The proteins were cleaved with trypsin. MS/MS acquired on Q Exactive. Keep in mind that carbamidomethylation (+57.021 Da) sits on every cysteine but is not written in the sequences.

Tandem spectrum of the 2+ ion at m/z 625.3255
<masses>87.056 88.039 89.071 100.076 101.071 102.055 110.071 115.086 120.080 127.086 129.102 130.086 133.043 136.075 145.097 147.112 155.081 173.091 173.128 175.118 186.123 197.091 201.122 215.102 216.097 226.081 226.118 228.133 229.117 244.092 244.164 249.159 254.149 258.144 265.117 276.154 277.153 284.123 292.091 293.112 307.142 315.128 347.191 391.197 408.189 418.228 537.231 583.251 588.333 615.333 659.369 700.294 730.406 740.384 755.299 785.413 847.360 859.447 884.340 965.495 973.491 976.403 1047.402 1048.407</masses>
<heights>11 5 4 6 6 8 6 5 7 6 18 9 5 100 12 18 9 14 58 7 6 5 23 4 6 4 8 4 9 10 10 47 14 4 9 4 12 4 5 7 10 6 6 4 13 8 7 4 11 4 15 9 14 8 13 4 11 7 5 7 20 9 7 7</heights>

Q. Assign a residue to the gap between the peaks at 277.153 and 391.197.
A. The spacing comes out at 114.044. That corresponds to asparagine (N), residue mass 114.043.

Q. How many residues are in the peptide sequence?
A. A total of 12 residues.

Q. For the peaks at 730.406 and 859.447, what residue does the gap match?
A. Gap 129.041: glutamate (E), residue mass 129.043.

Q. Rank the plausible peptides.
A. {"YLNEAAGLAAEK": "almost certain"}

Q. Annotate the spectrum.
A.
* 136.075 = immonium Y
* 249.159 = a2
* 973.491 = y10
* 147.112 = y1
* 129.102 = y1-H2O
* 659.369 = y7
* 730.406 = y8
* 277.153 = b2
* 588.333 = y6
* 87.056 = immonium N
* 130.086 = y1-NH3
* 418.228 = y4
* 102.055 = immonium E
* 859.447 = y9
* 347.191 = y3
* 315.128 = int(NEA)
* 391.197 = b3
* 276.154 = y2
* 258.144 = y2-H2O
Likely interfering peptide: ATVEFYETCK, charge 2, m/z 624.29; its peaks: b2 173.091, y2 307.142, y3 408.189, y4 537.231, y5 700.294, y6 847.360, y7 976.403